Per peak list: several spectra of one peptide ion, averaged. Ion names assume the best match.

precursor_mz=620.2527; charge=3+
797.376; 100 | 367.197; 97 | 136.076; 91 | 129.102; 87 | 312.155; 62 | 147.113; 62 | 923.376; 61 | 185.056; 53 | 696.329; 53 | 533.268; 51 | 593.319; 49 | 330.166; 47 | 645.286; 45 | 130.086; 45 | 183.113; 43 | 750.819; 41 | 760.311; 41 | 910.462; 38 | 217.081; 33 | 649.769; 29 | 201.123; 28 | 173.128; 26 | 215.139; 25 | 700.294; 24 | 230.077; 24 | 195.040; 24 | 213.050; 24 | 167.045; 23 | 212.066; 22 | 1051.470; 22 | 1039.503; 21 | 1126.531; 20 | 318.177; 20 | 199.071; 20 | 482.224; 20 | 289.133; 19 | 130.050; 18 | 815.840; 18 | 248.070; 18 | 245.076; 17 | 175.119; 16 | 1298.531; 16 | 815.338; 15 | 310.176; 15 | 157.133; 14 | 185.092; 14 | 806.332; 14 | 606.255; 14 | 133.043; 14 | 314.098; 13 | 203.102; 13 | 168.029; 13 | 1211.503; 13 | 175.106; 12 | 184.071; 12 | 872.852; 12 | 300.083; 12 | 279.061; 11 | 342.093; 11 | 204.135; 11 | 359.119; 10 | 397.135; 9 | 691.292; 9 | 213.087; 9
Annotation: y1+ = 147.113, y2+ = 310.176, y3+ = 367.197, y4+ = 482.224, y5+ = 645.286, y6+ = 760.311, y7+ = 923.376, y8+ = 1051.470, y9+ = 1211.503, y9++ = 606.255, y10+ = 1298.531, y10++ = 649.769, y11++ = 700.294, y12++ = 750.819, y13++ = 815.338, y14++ = 872.852, b2+ = 230.077, b3+ = 359.119, y1-H2O+ = 129.102, y1-NH3+ = 130.086, y11-H2O++ = 691.292, y13-H2O++ = 806.332, b2-H2O+ = 212.066, b2-NH3+ = 213.050, b3-NH3+ = 342.093, int. TT-CO = 175.106, int. TT-H2O = 185.092, int. TT = 203.102, int. N(+0.98)E-CO = 217.081, int. N(+0.98)E = 245.076, int. SC(+57.02) = 248.070, int. C(+57.02)K = 289.133, imm. C(cam) = 133.043, imm. Y = 136.076, y13++ M+1 = 815.840
Best hit: NN(+0.98)ETTSC(+57.02)KYDYDGYK - 0.75; N(+0.98)NETTSC(+57.02)KYDYDGYK - 0.20
Same sequence; the site is what is uncertain.
Source protein: Metal-binding protein ZinT (zinT, P76344)
Position in protein: 120-134

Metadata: The sample derives from Escherichia coli. Fragmentation was done with HCD.